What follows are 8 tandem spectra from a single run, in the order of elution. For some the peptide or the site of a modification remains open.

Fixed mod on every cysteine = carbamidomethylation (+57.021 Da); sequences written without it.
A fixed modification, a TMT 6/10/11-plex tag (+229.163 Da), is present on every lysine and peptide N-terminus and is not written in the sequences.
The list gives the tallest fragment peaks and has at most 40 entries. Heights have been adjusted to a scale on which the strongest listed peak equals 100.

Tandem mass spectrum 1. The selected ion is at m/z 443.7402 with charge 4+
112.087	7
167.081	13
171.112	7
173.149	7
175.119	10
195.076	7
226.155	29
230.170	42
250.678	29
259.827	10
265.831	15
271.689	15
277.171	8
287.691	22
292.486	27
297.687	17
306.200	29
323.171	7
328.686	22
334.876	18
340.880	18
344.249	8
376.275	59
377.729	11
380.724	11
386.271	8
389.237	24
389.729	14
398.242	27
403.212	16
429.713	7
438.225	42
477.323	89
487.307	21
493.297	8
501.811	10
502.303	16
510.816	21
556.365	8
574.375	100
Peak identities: no assignments
Call: unassigned
Observed mass: 1770.932 Da

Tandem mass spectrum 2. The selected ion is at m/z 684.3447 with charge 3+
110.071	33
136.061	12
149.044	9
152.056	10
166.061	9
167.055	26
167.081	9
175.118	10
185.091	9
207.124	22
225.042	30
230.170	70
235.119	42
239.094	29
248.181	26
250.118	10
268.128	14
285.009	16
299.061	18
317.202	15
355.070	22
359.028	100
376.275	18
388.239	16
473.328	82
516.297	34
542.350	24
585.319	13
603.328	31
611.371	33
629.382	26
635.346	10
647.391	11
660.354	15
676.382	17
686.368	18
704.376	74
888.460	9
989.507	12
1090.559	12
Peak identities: y(1) +K (376.28), y(2) +P (473.33), b(1) +S (317.20), b(2) +A (388.24), b(3) +Q (516.30), b(4) +S (603.33), b(5) +T (704.38), b(7) +PS (888.46), b(8) +T (989.51), b(9) +T (1090.56), y(3)-H3PO4 (542.35), y(4)-H3PO4 (629.38), b(4)-H2O (585.32), b(5)-H2O (686.37), a(5) (676.38), int(PS-H2O) (167.08), int(PS) (185.09), int(PH-CO) (207.12), int(PH) (235.12), imm. H (110.07), intact tag (230.17)
Call: SAQSTPSTTPHSS(+79.97)PK - 0.95
Modifications: phosphorylation on S13 | Molecular formula: C78[13C]8H142N21[15N]2O32P | Mass error: -0.7 ppm | Observed mass: 2050.012 Da

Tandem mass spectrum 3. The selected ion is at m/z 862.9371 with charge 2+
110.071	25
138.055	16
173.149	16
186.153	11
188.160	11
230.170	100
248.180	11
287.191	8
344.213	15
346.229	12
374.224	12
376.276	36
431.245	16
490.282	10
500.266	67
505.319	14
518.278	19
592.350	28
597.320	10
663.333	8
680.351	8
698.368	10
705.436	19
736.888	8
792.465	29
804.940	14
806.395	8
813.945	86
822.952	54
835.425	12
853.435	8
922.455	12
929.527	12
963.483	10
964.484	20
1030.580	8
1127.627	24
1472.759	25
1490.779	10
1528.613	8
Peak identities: y(1) +K (376.28), y(2) +Q(+0.98) (505.32), b(1) +G (287.19), b(2) +S (374.22), b(3) +G (431.25), b(4) +S (518.28), b(7) +PTH (853.44), b(4)-H2O (500.27), b(5)-H2O (597.32), b(6)-H2O (698.37), b(7)-H2O (835.43), b(8)-H2O (922.46), a(2) (346.23), a(4) (490.28), parent-H3PO4^2+ (813.95), imm. H (110.07), intact tag (230.17)
Call: GSGSPTHSLS(+79.97)Q(+0.98)K - 0.60; alternatively GSGSPTHS(+79.97)LSQK as its M+1 isotope - 0.20
Observed mass: 1723.860 Da

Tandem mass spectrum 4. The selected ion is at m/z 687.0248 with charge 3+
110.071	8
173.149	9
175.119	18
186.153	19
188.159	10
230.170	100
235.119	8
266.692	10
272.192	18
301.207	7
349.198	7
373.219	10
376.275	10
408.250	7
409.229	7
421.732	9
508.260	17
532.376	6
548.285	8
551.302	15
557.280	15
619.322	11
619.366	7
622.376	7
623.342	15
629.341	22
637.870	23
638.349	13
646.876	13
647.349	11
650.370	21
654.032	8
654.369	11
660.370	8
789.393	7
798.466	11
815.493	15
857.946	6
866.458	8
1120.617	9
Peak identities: y(1) +K (376.28), y(2) +R (532.38), y(2)^2+ (266.69), y(5) +PAD (815.49), y(5)^2+ (408.25), b(4) (548.29), b(5) +A (619.32), y(5)-NH3 (798.47), b(7)-H3PO4 (789.39), parent-H3PO4^3+ (654.03), intact tag (230.17), parent-H3PO4^3+ isotope (654.37)
Call: GSSSATS(+79.97)VSAVPADRK as its M+1 isotope - 0.40; alternatively GSSSATSVS(+79.97)AVPADRK as its M+1 isotope - 0.25; alternatively GSSSAT(+79.97)SVSAVPADRK as its M+1 isotope - 0.25
Observed mass: 2058.053 Da (M+1 peak)

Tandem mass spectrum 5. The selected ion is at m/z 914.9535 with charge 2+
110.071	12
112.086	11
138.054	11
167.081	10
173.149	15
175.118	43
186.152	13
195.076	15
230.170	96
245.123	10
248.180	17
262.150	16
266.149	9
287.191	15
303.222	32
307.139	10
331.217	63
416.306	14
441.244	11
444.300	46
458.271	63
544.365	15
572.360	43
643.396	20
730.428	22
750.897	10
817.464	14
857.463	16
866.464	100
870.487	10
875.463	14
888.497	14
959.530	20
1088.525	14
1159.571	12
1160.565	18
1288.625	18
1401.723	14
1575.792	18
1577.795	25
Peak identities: y(1) +R (175.12), y(2) +S (262.15), y(4) +PV (458.27), b(1) +T (331.22), b(2) +L (444.30), b(3) +Q (572.36), b(4) +A (643.40), b(5) +S (730.43), b(6) +S (817.46), b(7) +A (888.50), b(8) +A (959.53), y(2)-NH3 (245.12), y(4)-NH3 (441.24), y(12)-H3PO4 (1088.53), y(13)-H3PO4 (1159.57), b(7)-H2O (870.49), a(1) (303.22), a(2) (416.31), a(3) (544.37), imm. R-NH3 (112.09), intact tag (230.17)
Call: TLQASSAASSAS(+79.97)PVSR - 0.65; alternatively TLQASSAASS(+79.97)ASPVSR - 0.15; alternatively TLQASSAAS(+79.97)SASPVSR - 0.15
Observed mass: 1827.892 Da

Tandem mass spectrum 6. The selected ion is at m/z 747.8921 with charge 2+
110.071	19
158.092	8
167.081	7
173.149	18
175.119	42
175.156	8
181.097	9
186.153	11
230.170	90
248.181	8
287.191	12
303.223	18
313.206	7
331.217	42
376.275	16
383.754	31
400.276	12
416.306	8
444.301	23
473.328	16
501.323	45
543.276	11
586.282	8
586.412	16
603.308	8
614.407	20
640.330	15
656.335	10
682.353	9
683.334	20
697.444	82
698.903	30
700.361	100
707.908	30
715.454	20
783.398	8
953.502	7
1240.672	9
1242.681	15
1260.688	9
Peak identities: y(1) +R (175.12), y(5) (603.31), y(6) +P (700.36), b(1) +T (331.22), b(2) +L (444.30), b(3) +G (501.32), b(4) +L (614.41), y(1)-NH3 (158.09), y(5)-NH3 (586.28), y(6)-H2O (682.35), y(6)-NH3 (683.33), y(7)-H3PO4 (783.40), y(9)-H3PO4 (953.50), b(5)-H3PO4 (697.44), a(1) (303.22), a(2) (416.31), a(3) (473.33), a(4) (586.41), parent-H3PO4^2+ (698.90), intact tag (230.17)
Call: TLGLT(+79.97)PPTTER - 0.99
Modifications: phosphorylation on T5 | Molecular formula: C59[13C]4H109N15[15N]O23P | Mass error: +0.2 ppm | Observed mass: 1493.770 Da

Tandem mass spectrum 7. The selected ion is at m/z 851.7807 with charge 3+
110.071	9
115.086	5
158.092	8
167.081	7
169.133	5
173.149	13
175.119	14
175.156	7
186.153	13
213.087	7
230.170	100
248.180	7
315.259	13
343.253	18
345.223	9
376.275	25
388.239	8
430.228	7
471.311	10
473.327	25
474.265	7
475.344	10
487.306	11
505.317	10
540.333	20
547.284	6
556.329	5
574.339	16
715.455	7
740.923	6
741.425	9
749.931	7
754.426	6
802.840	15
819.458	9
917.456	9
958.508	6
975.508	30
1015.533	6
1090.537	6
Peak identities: y(1) +R (175.12), y(3) +IG (345.22), y(4) +E (474.27), y(9) (975.51), b(1) +L (343.25), b(2) +Q (471.31), y(1)-NH3 (158.09), b(3)-H3PO4 (540.33), a(1) (315.26), intact tag (230.17)
Call: LQS(+79.97)PIKEENTTAVEEIGR as its M+1 isotope - 0.90
Modifications: phosphorylation on S3 | Molecular formula: C101[13C]8H185N26[15N]2O39P | Observed mass: 2552.320 Da (M+1 peak)

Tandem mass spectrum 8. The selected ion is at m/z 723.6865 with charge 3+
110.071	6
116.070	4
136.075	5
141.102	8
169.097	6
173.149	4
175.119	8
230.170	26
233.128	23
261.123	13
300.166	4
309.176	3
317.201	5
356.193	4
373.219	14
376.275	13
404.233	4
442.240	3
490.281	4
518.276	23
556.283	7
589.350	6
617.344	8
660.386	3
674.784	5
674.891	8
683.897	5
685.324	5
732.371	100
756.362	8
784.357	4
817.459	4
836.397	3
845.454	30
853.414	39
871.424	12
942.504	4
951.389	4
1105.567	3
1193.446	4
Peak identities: y(1) +R (175.12), y(3) +PT (373.22), y(8) (951.39), b(1) +S (317.20), b(2) +S (404.23), b(3) +N (518.28), b(4) +V (617.34), b(5) +D (732.37), b(6) +L (845.45), b(7) +P (942.50), b(8) +Y (1105.57), y(3)-NH3 (356.19), y(4)-H3PO4 (442.24), y(5)-H3PO4 (556.28), y(6)-H3PO4 (685.32), y(7)-H3PO4 (756.36), y(8)-H3PO4 (853.41), a(3) (490.28), a(4) (589.35), a(6) (817.46), int(PA-CO) (141.10), int(PA) (169.10), int(PY-CO) (233.13), int(PY) (261.12), imm. Y (136.08), intact tag (230.17)
Call: SSNVDLPYIPAENS(+79.97)PTR - 0.99
Modifications: phosphorylation on S14 | Molecular formula: C88[13C]4H147N23[15N]O34P | Mass error: +1.1 ppm | Observed mass: 2168.038 Da

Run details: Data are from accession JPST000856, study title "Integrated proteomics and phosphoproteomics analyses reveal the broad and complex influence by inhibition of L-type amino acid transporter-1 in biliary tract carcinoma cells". Derived from Homo sapiens. Proteolysis: trypsin. Recorded on Q Exactive.